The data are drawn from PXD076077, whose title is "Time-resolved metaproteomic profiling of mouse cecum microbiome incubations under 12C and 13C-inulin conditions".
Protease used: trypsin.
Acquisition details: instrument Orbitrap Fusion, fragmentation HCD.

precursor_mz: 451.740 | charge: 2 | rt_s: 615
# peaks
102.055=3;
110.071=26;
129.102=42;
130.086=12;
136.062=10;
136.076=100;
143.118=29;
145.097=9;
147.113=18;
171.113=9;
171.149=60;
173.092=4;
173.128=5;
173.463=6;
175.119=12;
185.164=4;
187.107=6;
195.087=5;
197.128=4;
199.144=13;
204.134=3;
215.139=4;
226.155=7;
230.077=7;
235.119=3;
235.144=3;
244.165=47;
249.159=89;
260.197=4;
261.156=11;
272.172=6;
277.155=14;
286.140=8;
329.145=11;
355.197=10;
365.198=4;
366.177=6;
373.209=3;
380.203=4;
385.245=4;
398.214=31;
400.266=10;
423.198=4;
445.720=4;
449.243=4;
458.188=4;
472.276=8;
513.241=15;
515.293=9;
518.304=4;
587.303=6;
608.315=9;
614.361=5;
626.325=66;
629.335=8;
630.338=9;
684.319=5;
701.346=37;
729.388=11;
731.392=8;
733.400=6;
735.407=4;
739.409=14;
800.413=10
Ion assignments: y1+ (147.11); y2+ (204.13); y3+ (261.16); y4+ (398.21); y5+ (513.24); y6+ (626.33); y7+ (739.41); b2+ (277.16); y1-H2O+ (129.10); y1-NH3+ (130.09); y2-NH3+ (187.11); y4-H2O+ (380.20); y6-H2O+ (608.32); a2+ (249.16); int. HG (195.09); int. IDH (366.18); int. IDHG (423.20); imm H (110.07); imm Y (136.08)
Candidate sequences:
- YIIDHGGK (0.99)
PTMs: none
Calculated monoisotopic mass: 901.4658 Da
Share of listed intensity explained: 52%
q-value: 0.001
Neutral mass: 901.465 Da
Order taken from the database: none